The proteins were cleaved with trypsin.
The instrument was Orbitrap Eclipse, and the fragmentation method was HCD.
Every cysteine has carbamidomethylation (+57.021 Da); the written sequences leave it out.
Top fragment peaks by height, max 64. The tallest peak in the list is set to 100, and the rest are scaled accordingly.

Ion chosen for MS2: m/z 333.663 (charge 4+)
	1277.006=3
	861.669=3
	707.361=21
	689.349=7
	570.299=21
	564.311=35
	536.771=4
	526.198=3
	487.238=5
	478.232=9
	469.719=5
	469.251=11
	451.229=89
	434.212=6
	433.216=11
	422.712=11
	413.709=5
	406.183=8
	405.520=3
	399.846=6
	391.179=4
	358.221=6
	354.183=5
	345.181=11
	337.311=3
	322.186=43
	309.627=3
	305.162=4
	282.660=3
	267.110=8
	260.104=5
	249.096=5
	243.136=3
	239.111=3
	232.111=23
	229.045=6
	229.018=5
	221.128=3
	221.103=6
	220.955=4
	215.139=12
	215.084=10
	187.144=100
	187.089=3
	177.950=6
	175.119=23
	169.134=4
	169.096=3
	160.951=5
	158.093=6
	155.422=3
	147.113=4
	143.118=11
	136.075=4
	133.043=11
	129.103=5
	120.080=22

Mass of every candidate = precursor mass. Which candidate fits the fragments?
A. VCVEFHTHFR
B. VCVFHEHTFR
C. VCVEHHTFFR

VCVEHHTFFR, option C.

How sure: firm
Peak annotations:
- y2, 322.186
- y1, 175.119
- a2, 232.111
- imm F, 120.080
- y4, 570.299
- y5, 707.361
- y3, 469.251
- y6^2, 422.712
- imm C(cam), 133.043
- y5-H2O^2, 345.181
- y7-H2O^2, 478.232
- y5-H2O, 689.349
- y1-NH3, 158.093
- y6-H2O^2, 413.709
- y5^2, 354.183
- y7^2, 487.238
- b2, 260.104
- y2-NH3, 305.162
- y8^2, 536.771